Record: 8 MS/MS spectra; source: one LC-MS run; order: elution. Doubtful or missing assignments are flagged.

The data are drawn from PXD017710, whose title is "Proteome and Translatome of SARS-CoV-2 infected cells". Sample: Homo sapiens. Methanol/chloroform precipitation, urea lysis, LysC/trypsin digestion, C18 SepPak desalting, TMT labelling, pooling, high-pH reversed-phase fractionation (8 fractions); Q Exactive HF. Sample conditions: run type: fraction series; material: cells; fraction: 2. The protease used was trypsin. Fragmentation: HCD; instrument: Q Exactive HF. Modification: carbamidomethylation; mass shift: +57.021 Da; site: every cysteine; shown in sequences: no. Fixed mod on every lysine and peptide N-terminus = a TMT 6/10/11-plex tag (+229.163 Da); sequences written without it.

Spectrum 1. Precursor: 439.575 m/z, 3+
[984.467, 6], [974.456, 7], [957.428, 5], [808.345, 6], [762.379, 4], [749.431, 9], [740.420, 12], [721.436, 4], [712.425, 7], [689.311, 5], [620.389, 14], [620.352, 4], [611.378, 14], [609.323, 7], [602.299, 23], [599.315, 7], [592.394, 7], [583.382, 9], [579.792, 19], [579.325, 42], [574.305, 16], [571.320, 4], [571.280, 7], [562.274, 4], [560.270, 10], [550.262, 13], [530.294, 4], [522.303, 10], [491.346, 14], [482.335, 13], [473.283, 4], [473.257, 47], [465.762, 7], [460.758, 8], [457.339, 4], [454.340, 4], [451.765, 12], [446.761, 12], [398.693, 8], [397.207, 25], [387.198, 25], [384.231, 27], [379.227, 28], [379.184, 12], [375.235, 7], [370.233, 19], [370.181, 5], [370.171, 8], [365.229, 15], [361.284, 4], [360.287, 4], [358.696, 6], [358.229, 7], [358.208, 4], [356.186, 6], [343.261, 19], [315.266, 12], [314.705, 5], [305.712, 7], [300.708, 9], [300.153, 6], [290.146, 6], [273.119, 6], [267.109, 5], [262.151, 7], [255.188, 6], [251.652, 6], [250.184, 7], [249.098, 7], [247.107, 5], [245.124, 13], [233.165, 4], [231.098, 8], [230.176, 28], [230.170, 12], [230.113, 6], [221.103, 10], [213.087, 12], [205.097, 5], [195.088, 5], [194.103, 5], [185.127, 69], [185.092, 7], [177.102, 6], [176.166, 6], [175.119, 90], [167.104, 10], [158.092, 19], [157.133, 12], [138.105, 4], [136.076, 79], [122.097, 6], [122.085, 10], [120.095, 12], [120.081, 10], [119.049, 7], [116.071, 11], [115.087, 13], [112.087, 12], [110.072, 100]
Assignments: no ion series assigned
Putative peptide: no reliable match
Measured neutral mass: 1315.703 Da

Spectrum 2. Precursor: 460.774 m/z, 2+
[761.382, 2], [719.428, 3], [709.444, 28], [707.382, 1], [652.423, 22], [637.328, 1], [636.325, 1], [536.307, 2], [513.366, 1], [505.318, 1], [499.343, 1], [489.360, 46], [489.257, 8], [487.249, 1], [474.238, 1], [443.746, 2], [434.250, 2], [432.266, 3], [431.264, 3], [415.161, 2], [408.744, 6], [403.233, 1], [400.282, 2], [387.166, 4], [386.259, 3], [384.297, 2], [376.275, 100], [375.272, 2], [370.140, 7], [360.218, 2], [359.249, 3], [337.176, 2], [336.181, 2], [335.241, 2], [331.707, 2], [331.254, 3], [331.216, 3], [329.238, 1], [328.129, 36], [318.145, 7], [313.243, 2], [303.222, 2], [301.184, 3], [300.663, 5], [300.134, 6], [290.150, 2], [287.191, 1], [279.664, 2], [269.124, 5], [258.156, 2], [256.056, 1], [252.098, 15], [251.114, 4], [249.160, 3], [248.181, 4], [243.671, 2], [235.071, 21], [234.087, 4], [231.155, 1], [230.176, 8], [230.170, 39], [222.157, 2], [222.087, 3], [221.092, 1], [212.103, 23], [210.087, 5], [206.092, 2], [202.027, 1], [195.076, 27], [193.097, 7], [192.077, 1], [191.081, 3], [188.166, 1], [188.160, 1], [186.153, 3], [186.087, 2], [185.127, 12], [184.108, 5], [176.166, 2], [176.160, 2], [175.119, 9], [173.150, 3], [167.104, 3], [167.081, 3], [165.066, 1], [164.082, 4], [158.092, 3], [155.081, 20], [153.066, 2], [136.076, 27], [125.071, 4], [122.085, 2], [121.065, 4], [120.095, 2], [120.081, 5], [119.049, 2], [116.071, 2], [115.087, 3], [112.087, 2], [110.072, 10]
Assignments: no ion series assigned
Putative peptide: unidentified
Measured neutral mass: 919.533 Da

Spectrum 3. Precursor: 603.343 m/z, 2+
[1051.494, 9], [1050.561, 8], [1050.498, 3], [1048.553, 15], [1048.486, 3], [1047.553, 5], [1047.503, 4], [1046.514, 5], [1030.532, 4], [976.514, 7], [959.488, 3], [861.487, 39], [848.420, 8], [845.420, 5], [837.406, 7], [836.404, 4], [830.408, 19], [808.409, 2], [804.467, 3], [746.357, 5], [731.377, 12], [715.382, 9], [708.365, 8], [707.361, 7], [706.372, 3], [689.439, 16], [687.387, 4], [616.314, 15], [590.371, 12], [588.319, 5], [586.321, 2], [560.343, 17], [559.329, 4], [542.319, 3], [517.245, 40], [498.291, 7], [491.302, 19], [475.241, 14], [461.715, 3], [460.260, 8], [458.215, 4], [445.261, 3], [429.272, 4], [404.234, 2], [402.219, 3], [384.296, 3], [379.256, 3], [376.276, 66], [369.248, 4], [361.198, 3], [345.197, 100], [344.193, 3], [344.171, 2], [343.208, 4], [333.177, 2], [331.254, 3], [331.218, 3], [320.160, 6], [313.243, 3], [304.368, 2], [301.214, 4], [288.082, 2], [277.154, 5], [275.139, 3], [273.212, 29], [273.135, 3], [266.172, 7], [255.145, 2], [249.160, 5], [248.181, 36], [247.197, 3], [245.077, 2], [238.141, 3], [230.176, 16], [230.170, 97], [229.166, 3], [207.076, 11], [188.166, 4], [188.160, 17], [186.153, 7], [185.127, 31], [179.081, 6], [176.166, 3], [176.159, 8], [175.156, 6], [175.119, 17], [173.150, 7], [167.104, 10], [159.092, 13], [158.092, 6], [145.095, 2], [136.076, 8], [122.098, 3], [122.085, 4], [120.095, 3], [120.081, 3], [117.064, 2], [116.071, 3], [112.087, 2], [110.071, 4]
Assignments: no ion series assigned
Putative peptide: unassigned
Measured neutral mass: 1204.671 Da

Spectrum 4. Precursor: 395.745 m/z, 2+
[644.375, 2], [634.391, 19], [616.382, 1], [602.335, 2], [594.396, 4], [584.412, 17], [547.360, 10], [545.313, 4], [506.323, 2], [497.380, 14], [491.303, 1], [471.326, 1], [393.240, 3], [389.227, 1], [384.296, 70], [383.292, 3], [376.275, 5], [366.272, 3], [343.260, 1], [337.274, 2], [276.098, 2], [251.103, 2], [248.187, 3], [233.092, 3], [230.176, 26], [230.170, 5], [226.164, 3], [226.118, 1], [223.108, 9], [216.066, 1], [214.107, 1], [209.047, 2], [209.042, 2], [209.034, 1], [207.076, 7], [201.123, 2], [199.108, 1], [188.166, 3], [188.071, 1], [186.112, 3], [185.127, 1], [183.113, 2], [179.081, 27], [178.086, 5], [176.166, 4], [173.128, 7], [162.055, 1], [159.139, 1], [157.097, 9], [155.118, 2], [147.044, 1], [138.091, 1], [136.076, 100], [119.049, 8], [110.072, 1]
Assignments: no ion series assigned
Putative peptide: no peptide assigned
Measured neutral mass: 789.475 Da

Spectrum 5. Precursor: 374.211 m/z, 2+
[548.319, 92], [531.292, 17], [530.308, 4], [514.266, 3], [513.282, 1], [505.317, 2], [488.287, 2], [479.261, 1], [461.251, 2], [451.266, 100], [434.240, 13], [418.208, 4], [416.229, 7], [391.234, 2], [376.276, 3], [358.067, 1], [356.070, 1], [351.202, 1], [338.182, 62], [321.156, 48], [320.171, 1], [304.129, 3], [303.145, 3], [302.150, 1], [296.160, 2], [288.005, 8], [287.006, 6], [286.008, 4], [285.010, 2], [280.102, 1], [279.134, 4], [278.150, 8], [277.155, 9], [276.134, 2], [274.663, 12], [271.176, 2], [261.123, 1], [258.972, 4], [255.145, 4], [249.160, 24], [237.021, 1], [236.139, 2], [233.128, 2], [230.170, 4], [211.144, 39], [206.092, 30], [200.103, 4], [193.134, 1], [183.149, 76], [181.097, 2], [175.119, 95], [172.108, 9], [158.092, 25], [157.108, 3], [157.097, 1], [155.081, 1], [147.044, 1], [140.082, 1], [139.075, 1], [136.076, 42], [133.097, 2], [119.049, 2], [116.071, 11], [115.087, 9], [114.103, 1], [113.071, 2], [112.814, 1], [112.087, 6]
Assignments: no ion series assigned
Putative peptide: unknown
Measured neutral mass: 746.407 Da

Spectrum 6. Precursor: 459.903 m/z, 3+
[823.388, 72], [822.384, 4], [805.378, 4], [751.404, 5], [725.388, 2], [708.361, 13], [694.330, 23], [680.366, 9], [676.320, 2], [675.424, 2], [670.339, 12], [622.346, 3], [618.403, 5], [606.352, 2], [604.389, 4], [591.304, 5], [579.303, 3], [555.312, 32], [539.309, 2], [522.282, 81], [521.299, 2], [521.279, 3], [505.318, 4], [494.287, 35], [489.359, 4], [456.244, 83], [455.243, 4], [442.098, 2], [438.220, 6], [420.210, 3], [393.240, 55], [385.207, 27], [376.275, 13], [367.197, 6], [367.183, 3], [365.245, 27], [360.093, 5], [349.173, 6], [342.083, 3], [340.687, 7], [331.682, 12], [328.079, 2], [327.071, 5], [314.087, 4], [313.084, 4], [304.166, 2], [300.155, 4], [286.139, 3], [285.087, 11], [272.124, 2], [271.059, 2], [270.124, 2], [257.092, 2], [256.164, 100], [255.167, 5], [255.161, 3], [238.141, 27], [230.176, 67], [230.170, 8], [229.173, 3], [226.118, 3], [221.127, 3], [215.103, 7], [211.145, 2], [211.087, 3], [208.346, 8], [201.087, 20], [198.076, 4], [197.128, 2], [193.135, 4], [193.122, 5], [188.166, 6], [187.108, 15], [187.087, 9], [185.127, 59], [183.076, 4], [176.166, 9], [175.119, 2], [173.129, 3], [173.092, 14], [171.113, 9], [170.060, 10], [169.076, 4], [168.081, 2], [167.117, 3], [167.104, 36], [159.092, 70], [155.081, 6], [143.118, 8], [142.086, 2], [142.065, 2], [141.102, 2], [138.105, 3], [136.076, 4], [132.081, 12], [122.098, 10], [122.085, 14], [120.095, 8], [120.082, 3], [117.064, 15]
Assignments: no ion series assigned
Putative peptide: no confident match
Measured neutral mass: 1376.687 Da

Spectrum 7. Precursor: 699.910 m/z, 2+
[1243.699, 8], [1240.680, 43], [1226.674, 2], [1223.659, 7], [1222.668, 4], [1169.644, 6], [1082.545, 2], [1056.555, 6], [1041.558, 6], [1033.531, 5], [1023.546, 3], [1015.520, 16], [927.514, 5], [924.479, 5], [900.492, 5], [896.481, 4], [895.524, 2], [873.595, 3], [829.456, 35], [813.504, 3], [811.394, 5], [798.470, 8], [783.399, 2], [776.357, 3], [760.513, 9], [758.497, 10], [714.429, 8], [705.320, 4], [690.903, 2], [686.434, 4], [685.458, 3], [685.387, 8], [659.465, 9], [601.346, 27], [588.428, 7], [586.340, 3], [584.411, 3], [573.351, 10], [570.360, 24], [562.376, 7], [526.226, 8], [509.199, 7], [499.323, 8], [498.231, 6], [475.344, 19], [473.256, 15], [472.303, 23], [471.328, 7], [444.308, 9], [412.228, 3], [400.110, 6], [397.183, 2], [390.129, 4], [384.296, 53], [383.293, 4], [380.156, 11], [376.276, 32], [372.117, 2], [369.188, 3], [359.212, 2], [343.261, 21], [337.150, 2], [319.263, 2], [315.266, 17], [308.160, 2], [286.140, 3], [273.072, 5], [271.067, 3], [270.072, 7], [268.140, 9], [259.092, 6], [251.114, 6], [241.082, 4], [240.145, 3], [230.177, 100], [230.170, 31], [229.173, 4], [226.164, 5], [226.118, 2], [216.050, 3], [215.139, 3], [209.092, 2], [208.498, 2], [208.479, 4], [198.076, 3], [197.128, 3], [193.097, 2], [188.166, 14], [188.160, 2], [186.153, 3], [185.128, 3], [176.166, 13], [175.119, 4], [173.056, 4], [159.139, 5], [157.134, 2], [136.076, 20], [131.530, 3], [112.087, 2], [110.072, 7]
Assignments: no ion series assigned
Putative peptide: unknown
Measured neutral mass: 1397.805 Da

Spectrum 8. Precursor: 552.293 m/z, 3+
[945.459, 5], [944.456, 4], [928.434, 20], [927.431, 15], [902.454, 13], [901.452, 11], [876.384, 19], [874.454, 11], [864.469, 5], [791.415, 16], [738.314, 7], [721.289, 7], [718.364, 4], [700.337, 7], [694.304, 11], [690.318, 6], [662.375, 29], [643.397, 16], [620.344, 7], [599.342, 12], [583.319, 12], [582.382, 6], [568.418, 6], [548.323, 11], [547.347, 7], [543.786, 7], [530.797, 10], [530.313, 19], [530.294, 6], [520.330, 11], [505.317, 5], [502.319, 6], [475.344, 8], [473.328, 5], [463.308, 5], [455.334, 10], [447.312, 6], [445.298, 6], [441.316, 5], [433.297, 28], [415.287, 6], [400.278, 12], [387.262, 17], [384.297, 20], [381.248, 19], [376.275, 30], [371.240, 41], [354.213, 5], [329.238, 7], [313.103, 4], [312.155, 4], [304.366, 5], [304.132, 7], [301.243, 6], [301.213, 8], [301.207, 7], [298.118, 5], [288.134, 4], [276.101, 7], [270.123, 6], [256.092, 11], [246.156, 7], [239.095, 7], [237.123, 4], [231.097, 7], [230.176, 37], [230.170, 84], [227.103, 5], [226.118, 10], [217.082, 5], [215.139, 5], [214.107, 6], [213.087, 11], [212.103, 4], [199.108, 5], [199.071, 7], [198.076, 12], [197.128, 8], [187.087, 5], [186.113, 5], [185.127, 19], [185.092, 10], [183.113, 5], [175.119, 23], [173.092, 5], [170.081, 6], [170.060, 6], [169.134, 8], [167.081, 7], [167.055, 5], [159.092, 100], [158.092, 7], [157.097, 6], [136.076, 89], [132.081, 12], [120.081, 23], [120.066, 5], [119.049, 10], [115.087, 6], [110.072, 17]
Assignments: no ion series assigned
Putative peptide: not identified
Measured neutral mass: 1653.857 Da